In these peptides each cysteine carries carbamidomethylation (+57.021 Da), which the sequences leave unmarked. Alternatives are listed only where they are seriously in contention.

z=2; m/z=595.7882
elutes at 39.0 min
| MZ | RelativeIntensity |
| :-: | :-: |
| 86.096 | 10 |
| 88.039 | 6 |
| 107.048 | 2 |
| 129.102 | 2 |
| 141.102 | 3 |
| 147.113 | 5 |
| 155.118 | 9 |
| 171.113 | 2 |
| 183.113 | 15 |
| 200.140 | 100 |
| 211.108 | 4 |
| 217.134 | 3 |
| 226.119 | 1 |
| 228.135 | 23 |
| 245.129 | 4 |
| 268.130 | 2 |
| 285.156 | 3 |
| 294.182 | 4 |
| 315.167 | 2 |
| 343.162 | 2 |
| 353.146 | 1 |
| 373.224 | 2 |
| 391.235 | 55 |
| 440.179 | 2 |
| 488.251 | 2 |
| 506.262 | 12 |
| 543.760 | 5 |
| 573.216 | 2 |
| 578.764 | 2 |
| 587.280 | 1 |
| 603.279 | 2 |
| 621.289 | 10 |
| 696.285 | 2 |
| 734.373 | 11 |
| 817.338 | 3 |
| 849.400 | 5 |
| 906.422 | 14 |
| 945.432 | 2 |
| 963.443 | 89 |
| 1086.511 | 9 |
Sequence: NLGGDIDDPFK (prob. 0.99)
Modified residues: none; Chemical formula: C52H79N13O19; Theoretical neutral mass: 1189.5615 Da; Precursor mass error: +0.3 ppm; Share of listed intensity explained: 87%; Cleavages seen: 9 of 10; Measured neutral mass: 1189.562 Da
Assignments:
147.11 y(1)
294.18 y(2)
391.24 y(3)
506.26 y(4)
621.29 y(5)
734.37 y(6)
849.40 y(7)
906.42 y(8)
963.44 y(9)
228.14 b(2)
285.16 b(3)
129.10 y(1)-H2O
373.22 y(3)-H2O
488.25 y(4)-H2O
603.28 y(5)-H2O
945.43 y(9)-H2O
211.11 b(2)-NH3
268.13 b(3)-NH3
440.18 b(5)-NH3
200.14 a(2)
587.28 prec-NH3++
171.11 internal-LG
217.13 internal-PF-CO
245.13 internal-PF
343.16 internal-LGGD
86.10 Imm-L/I
88.04 Imm-D

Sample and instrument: Sample from Prevotella intermedia ATCC 25611 = DSM 20706. Sample conditions: strain: ATCC 25611. Digestion was done with trypsin. How were the spectra acquired? On Orbitrap Fusion Lumos, using HCD.